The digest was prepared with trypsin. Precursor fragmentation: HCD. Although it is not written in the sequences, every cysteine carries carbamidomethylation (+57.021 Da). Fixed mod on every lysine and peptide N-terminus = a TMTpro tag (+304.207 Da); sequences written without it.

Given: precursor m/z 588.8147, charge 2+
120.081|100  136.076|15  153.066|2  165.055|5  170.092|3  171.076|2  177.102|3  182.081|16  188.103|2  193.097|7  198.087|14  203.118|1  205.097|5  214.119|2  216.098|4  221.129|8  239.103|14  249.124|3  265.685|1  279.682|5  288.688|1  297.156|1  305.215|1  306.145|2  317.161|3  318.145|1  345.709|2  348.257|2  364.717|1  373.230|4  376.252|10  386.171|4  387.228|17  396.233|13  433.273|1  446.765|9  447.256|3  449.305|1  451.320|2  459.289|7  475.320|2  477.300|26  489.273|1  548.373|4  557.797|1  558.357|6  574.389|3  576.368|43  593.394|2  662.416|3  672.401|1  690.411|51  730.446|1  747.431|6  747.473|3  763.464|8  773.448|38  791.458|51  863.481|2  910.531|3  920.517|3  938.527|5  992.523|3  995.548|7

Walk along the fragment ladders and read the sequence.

Precursor at m/z 588.8147 and 2+, hence neutral mass 1175.615 Da.

y ladder, read from the C-terminal end, beginning with water plus a proton (19.018):
y1 182.081: +163.063 = Y
y2 239.103: +57.022 = G
y3 386.171: +147.068 = F
Spacing between the final y ion and MH+: 790.45 = a stretch that the mass alone does not identify

b series, read from the N-terminus, starting from a proton (1.007):
b1 376.252: +375.245 = A with the terminal +304.21
b2 477.300: +101.048 = T
b3 576.368: +99.068 = V
b4 690.411: +114.043 = N
b5 791.458: +101.047 = T
b6 938.527: +147.069 = F
b7 995.548: +57.021 = G
From the last b ion to the whole peptide (MH+, less water): 163.06 = Y

The matched sequence, ATVNTFGY, has a theoretical mass of 1175.615 Da.

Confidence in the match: high, 99%
Labelled peaks:
imm. F 120.081
b(5) 791.458
b(4) 690.411
b(3) 576.368
b(5)-H2O 773.448
b(2) 477.300
y(1) 182.081
imm. Y 136.076
y(2) 239.103
internal-NT-H2O 198.087
b(1) 376.252
internal-TF-CO 221.129
a(5) 763.464
b(7) 995.548
b(2)-H2O 459.289
b(3)-H2O 558.357
internal-FG 205.097
b(6) 938.527
a(3) 548.373
internal-NT 216.098
y(3) 386.171
internal-FG-CO 177.102
b(6)-H2O 920.517
internal-TF 249.124
a(4) 662.416
a(6) 910.531
internal-NT-CO 188.103
internal-VN 214.119
internal-TFG 306.145
a(1) 348.257
intact tag 305.215
a(2) 449.305
b(4)-H2O 672.401